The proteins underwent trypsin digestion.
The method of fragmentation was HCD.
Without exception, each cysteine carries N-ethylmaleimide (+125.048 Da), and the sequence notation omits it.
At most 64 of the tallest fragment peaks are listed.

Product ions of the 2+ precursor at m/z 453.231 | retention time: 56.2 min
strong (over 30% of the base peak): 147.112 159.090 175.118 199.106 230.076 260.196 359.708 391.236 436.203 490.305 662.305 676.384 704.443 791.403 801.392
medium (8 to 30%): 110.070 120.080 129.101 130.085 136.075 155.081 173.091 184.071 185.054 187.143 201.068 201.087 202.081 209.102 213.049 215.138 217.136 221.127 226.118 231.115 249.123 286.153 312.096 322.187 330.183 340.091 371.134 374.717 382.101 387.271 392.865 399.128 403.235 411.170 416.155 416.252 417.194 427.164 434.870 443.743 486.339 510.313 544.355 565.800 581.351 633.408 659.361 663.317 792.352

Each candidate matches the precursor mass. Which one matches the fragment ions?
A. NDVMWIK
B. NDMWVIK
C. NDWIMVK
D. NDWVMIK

Chosen: D (NDWVMIK).

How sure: 0.99
Annotated peaks:
ion	m/z
y1	147.112
y2	260.196
y3	391.236
y4	490.305
y5	676.384
y6	791.403
b2	230.076
b3	416.155
y1-H2O	129.101
y1-NH3	130.085
y5-NH3	659.361
y5-NH3²⁺	330.183
b2-NH3	213.049
b3-NH3	399.128
a2	202.081
int. WVM	417.194
immonium W	159.090